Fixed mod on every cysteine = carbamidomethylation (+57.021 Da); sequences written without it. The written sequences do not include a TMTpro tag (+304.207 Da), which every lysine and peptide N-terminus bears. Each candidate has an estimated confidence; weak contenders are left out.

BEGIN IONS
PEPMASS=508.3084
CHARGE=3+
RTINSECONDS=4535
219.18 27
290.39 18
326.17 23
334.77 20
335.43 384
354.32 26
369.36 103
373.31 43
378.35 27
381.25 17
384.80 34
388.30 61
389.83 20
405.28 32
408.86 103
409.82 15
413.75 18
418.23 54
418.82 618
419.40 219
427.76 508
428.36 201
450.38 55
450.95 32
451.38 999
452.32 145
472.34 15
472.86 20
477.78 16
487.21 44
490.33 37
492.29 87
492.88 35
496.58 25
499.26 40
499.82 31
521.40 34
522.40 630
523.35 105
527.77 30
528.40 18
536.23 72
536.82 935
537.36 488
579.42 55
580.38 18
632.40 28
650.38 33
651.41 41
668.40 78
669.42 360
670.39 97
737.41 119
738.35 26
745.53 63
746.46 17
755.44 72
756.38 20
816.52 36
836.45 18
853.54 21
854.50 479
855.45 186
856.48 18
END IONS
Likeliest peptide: YTVSVFAK
Confidence in the match: very strong
PTMs: only the fixed ones
Calculated mass: 1521.9052 Da
Mass error: -1.2 ppm
Explained intensity: 73%
Measured neutral mass: 1521.903 Da
Residues whose order the peaks leave open: Y1-V3
What each peak is:
y3²⁺ 335.43
b4-H2O²⁺ 369.36
b4²⁺ 378.35
y4²⁺ 384.80
b5-H2O²⁺ 418.82
b5²⁺ 427.76
y5²⁺ 428.36
y1 451.38
y1 isotope 452.32
b6-H2O²⁺ 492.29
y2 522.40
y2 isotope 523.35
b7²⁺ 536.82
b3-H2O 650.38
b3 668.40
y3 669.42
y3 isotope 670.39
b4-H2O 737.41
b4-H2O isotope 738.35
b4 755.44
b4 isotope 756.38
b5 854.50

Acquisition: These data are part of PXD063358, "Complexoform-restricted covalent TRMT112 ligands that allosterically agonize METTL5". The sample derives from Homo sapiens. Sample details: strain: Ramos; material: cells; extract: streptavidin enrichment of probe-labelled proteins (protein-directed ABPP); method: TMT multiplex, MS3, Orbitrap; multiplexed conditions: DMSO or competitors FWG-1A, FWG-1B, FWG-2A, FWG-2B (50 µM, 3 h) followed by alkyne probes FWG-3A, FWG-3B, FWG-4A, FWG-4B (10 µM, 1 h); fraction: 10. Digestion enzyme: trypsin. Fragmented using CID. Fragment tolerance: 0.5 m/z.